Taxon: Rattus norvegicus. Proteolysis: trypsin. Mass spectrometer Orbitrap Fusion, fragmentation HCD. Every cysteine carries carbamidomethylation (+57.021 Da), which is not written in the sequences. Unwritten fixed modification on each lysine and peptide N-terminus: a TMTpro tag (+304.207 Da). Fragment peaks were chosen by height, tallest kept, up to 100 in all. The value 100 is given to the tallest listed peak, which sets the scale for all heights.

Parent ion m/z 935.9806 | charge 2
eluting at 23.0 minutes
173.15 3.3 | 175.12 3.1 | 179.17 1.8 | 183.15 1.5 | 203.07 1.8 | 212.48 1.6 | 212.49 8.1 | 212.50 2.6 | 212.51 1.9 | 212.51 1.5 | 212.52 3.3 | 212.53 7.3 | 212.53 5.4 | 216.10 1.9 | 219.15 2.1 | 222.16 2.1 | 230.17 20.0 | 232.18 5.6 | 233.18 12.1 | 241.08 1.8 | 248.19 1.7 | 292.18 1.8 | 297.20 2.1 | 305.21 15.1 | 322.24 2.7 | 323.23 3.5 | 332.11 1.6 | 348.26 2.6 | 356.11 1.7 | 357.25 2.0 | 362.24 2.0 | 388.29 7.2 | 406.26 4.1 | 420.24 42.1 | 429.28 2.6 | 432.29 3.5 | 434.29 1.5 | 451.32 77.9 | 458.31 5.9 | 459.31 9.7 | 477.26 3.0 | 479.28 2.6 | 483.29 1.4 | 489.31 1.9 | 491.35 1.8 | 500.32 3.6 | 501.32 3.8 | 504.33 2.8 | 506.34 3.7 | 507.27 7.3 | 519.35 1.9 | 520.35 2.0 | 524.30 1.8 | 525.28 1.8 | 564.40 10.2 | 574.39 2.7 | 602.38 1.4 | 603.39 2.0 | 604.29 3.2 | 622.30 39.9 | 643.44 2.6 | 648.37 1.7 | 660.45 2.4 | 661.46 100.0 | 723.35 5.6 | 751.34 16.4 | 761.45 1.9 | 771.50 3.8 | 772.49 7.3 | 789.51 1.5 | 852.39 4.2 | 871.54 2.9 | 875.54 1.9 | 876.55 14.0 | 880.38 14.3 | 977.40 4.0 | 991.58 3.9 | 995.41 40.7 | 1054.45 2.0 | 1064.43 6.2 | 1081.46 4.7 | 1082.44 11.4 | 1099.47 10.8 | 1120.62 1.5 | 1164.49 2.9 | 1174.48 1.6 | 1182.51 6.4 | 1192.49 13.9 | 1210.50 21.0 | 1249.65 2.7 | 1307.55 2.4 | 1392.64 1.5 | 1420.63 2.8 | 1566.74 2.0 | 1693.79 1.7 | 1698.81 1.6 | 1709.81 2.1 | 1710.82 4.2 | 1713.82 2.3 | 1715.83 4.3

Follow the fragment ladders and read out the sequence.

The precursor at m/z 935.9806, charge 2+, has a neutral mass of 1869.947 Da.

From the C-terminus, the y series, with water plus one proton (19.018) as its origin:
y1 451.32: +432.30 = K(+304.21)
y2 564.40: +113.08 = L/I
y3 661.46: +97.06 = P
y4 789.51: +128.05 = Q
y5 876.55: +87.04 = S
y6 991.58: +115.03 = D
y7 1120.62: +129.04 = E
y8 1249.65: +129.03 = E
Taking the last y ion from MH+ leaves 621.30 = an unread stretch

b series, read from the N-terminus, beginning at a proton (1.007):
b1 420.24: +419.23 = D with the terminal +304.21
b2 507.27: +87.03 = S
b3 622.30: +115.03 = D
b4 751.34: +129.04 = E
b5 880.38: +129.04 = E
b6 995.41: +115.03 = D
b7 1082.44: +87.03 = S
b8 1210.50: +128.06 = Q
b9 1307.55: +97.05 = P
b10 1420.63: +113.08 = L/I
Subtract the last b ion from the whole peptide (MH+, less water): 432.31 = K(+304.21)

The assignment is DSDEEDSQPLK, and calculation gives its mass as 1869.945 Da. Caveat: nothing in these steps tells L from I.

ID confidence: 99%
Fragment annotation:
  203.07 SD internal
  216.10 SQ internal
  305.21 intact tag
  332.11 SDE internal
  420.24 b1
  434.29 y1-NH3
  451.32 y1
  479.28 a2
  507.27 b2
  564.40 y2
  604.29 b3-H2O
  622.30 b3
  643.44 y3-H2O
  661.46 y3
  723.35 a4
  751.34 b4
  771.50 y4-H2O
  772.49 y4-NH3
  789.51 y4
  852.39 a5
  876.55 y5
  880.38 b5
  977.40 b6-H2O
  991.58 y6
  995.41 b6
  1054.45 a7
  1064.43 b7-H2O
  1082.44 b7
  1120.62 y7
  1182.51 a8
  1192.49 b8-H2O
  1210.50 b8
  1249.65 y8
  1307.55 b9
  1392.64 a10
  1420.63 b10